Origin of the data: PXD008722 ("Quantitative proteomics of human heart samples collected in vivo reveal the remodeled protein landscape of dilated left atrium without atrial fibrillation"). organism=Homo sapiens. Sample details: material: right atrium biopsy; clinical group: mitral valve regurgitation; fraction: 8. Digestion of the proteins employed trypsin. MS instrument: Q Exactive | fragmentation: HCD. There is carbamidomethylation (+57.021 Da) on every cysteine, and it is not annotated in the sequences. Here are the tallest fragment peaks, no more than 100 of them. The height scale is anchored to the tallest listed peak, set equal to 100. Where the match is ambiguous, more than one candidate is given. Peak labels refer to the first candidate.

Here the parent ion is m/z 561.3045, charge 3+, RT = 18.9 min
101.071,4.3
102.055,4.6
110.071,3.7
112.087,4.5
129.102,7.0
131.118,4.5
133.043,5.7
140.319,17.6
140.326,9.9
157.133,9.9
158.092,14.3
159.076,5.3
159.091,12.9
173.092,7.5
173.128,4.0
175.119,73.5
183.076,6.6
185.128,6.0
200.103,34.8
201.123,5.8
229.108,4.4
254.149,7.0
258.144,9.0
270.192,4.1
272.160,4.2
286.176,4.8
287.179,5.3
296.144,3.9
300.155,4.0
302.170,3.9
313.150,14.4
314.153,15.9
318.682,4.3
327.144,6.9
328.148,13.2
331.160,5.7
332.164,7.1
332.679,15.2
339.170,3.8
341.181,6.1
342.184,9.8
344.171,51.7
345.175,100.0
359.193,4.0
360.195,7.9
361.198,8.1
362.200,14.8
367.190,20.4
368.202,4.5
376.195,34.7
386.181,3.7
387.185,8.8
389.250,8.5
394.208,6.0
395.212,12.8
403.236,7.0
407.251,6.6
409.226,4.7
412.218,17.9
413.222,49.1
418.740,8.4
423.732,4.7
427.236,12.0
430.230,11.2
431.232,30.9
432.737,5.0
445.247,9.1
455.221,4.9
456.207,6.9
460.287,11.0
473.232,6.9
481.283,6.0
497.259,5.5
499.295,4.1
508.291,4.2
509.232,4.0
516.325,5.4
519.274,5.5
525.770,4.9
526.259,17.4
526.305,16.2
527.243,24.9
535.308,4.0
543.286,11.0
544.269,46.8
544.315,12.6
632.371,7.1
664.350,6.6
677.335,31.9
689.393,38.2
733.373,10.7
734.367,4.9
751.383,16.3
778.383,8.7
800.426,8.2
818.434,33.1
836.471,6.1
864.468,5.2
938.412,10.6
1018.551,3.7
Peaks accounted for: y1 = 175.119 | y3 = 389.250 | y4 = 460.287 | y6 = 632.371 | y7 = 689.393 | y8 = 818.434 | y10 = 1018.551 | b2 = 270.192 | b3 = 407.251 | b4 = 535.308 | b5 = 664.350 | b5^2 = 332.679 | b6 = 751.383 | b6^2 = 376.195 | b7 = 864.468 | b7^2 = 432.737 | b8^2 = 497.259 | b9^2 = 525.770 | y1-NH3 = 158.092 | y8-H2O = 800.426 | b6-H2O = 733.373 | b6-H2O^2 = 367.190 | b7-H2O^2 = 423.732 | a7 = 836.471 | int ATL = 286.176 | int IEG = 300.155 | int ATAT = 345.175 | int SIEG = 387.185 | Imm-Q = 101.071 | Imm-E = 102.055 | Imm-H = 110.071 | Imm-R-NH3 = 112.087
Assignment: LRHQESIEGATATLR (confidence 99%)
Calculated mass: 1680.8907 Da
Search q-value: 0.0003
Order not fixed by the main ion series: L1-R2, A10-T11, T13-L14